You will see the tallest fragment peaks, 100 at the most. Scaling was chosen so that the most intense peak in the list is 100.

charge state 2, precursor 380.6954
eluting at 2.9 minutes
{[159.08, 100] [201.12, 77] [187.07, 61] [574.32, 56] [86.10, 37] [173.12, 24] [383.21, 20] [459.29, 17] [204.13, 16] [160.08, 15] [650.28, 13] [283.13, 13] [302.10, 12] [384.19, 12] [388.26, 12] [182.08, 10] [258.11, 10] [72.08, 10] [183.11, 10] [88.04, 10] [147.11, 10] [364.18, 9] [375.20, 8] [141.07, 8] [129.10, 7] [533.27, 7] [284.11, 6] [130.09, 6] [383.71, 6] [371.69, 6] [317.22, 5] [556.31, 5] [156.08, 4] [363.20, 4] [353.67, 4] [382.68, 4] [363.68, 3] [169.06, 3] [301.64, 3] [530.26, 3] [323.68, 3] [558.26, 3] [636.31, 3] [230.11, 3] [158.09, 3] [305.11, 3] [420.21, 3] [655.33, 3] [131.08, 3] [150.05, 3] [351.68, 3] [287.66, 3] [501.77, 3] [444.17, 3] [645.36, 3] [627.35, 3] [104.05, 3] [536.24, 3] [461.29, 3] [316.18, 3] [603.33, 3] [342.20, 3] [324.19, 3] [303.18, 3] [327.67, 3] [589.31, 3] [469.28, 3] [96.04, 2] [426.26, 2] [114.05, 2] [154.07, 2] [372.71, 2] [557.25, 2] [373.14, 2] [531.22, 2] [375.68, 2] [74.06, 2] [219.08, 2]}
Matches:
#1 DADAALGK | probable
Chemical formula: C31H53N9O13
Cleavages seen: 7 of 7
Identified fragments:
* 86.10 = imm. L/I
* 88.04 = a1
* 130.09 = y1-NH3
* 147.11 = y1
* 159.08 = a2
* 160.08 = a2 isotope
* 169.06 = b2-H2O
* 187.07 = b2
* 204.13 = y2
* 258.11 = internal ADA
* 287.66 = y6++
* 302.10 = b3
* 317.22 = y3
* 371.69 = parent-H2O++
* 373.14 = b4
* 388.26 = y4
* 444.17 = b5
* 459.29 = y5
* 556.31 = y6-H2O
* 557.25 = b6
* 574.32 = y6
* 627.35 = y7-H2O
* 645.36 = y7

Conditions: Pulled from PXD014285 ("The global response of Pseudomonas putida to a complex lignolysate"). Sample from Pseudomonas putida KT2440. Conditions of this sample: strain: KT2440; material: cell pellet; time: 10 hours. The peptides come from proteins digested with trypsin. Instrument of acquisition: 6550 iFunnel Q-TOF LC/MS.